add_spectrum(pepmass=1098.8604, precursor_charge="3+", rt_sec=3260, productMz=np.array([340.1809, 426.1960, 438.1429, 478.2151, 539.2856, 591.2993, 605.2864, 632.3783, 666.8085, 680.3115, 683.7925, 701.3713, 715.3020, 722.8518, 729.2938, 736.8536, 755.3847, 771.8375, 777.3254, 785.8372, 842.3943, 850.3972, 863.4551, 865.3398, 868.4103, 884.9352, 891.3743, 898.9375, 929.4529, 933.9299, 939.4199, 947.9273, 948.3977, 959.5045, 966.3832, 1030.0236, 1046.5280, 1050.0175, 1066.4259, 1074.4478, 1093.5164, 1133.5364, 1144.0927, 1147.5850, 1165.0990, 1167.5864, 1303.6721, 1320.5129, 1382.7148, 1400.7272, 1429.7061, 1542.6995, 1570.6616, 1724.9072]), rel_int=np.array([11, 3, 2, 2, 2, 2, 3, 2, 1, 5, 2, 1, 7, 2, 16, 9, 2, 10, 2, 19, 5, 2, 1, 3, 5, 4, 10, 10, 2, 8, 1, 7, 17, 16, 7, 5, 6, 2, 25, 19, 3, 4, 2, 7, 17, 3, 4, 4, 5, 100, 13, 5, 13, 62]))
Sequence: RNS(ph)PMAQTPPC(cam)HLPNIPGVTSPGTLIEDSK
Confidence in the match: 0.85
Also possible: -
Chemical formula: C137H225N40O48PS2; Theoretical neutral mass: 3293.5574 Da; Precursor mass error: +0.6 ppm; Backbone bonds with an ion: 12 of 29; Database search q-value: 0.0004; Protein: Eukaryotic translation initiation factor 4E-binding protein 2 (EIF4EBP2, Q13542); Species: Homo sapiens
Ions assigned: {"478.2151": "y_4", "539.2856": "internal PGVTSP", "591.2993": "y_5", "605.2864": "internal PPC(cam)HL", "680.3115": "b_12-H3PO4^2", "729.2938": "b_12^2", "736.8536": "b_13-H3PO4^2", "777.3254": "b_13-NH3^2", "785.8372": "b_13^2", "842.3943": "b_15-H3PO4^2", "865.3398": "b_7", "868.4103": "b_8-H3PO4", "898.9375": "b_16-H3PO4^2", "939.4199": "b_16-NH3^2", "947.9273": "b_16^2", "959.5045": "y_9", "966.3832": "b_8", "1046.5280": "y_10", "1147.5850": "y_11", "1165.0990": "y_22^2", "1303.6721": "y_13", "1320.5129": "b_11", "1382.7148": "y_14-H2O", "1400.7272": "y_14", "1570.6616": "b_13", "1724.9072": "y_17"}

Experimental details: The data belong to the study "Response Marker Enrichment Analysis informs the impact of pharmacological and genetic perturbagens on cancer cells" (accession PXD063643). The sample was prepared from Homo sapiens. This study builds and validates an enrichment method, Response Marker Enrichment Analysis, for inferring the effects of drugs on cancer cells from proteomics data. In this phosphoproteomics set, three acute myeloid leukaemia cell lines (P31/FUJ, MV4-11, HL-60) were treated with cytarabine for 2, 6 or 24 hours or left as controls, in triplicate, to build compound activity marker signatures. Cells lysed in urea buffer, digested with trypsin beads, desalted on C18 plus carbon tips, phosphopeptides enriched with TiO2; label-free LC-MS/MS on a Q Exactive. Sample conditions: strain: MV4-11; material: acute myeloid leukaemia cell line cells; health: acute myeloid leukaemia; treatment: cytarabine; dose: 2 µM; time: 2 h; extract: phosphopeptide enrichment (TiO2). Digest: trypsin. Spectrometer: Q Exactive.